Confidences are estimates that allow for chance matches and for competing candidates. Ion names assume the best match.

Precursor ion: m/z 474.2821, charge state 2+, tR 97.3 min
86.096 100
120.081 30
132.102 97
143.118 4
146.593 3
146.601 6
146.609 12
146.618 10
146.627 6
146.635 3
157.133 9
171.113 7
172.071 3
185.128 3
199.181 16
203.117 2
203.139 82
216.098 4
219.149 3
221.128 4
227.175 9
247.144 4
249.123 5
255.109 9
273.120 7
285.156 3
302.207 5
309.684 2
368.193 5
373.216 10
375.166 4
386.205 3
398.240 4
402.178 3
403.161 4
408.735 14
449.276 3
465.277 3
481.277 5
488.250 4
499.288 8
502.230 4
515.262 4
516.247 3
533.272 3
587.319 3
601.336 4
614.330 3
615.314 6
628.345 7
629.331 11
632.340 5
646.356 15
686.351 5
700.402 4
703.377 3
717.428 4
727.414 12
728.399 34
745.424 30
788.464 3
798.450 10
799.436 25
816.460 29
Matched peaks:
- 132.102: y_1 +L
- 203.139: y_2 +A
- 302.207: y_3 +V
- 449.276: y_4 +F
- 227.175: b_2 +LL
- 398.240: b_4 +GN
- 499.288: b_5 +T
- 646.356: b_6 +F
- 745.424: b_7 +V
- 816.460: b_8 +A
- 185.128: y_2-H2O
- 703.377: y_7-H2O
- 481.277: b_5-H2O
- 628.345: b_6-H2O
- 629.331: b_6-NH3
- 727.414: b_7-H2O
- 728.399: b_7-NH3
- 798.450: b_8-H2O
- 799.436: b_8-NH3
- 199.181: a_2
- 717.428: a_7
- 788.464: a_8
- 465.277: precursor-H2O++
- 143.118: LG-CO internal
- 171.113: LG internal
- 172.071: GN internal
- 216.098: NT internal
- 219.149: FV-CO internal
- 221.128: TF-CO internal
- 247.144: FV internal
- 249.123: TF internal
- 255.109: GNT-H2O internal
- 273.120: GNT internal
- 285.156: LGN internal
- 386.205: LGNT internal
- 86.096: L/I immonium
- 120.081: F immonium
Candidate: LLGNTFVAL
P(correct): 99%
Modified residues: none | Chemical formula: C45H74N10O12 | Monoisotopic mass: 946.5488 Da | Intensity explained: 81% | Source protein: Large proline-rich protein BAG6 (BAG6, P46379) | Position in protein: 332-340 | Protein's organism: Homo sapiens | Measured neutral mass: 946.550 Da

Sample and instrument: In terms of species, the sample is from Homo sapiens. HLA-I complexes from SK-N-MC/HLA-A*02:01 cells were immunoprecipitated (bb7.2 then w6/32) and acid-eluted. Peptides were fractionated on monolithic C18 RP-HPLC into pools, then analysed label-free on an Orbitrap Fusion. Recorded for this sample: run type: fraction series; strain: SK-N-MC expressing HLA-A*02:01; material: cells; health: Ewing sarcoma; treatment: interferon gamma; dose: 100 IU/mL; time: 24 h; extract: HLA class I peptides (bb7.2 immunoprecipitation); fraction: 1. Protease: none. The fragmentation method was HCD, and the measurements were made on Orbitrap Fusion.